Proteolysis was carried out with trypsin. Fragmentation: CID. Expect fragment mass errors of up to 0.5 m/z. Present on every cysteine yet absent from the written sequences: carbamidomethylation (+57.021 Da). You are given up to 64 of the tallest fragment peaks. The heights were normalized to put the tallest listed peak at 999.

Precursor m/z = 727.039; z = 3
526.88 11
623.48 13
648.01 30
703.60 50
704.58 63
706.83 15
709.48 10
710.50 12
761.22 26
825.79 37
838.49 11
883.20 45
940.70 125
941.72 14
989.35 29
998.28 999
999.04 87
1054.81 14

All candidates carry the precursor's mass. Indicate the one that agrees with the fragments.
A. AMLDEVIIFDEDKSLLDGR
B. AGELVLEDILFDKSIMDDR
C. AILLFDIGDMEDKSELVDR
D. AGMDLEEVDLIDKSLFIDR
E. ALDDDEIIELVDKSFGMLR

Pick E, ALDDDEIIELVDKSFGMLR.

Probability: 0.99
Peak annotations: 648.01 y11^2+, 704.58 y12^2+, 761.22 y13^2+, 825.79 y14^2+, 883.20 y15^2+, 940.70 y16^2+, 998.28 y17^2+, 703.60 y18^3+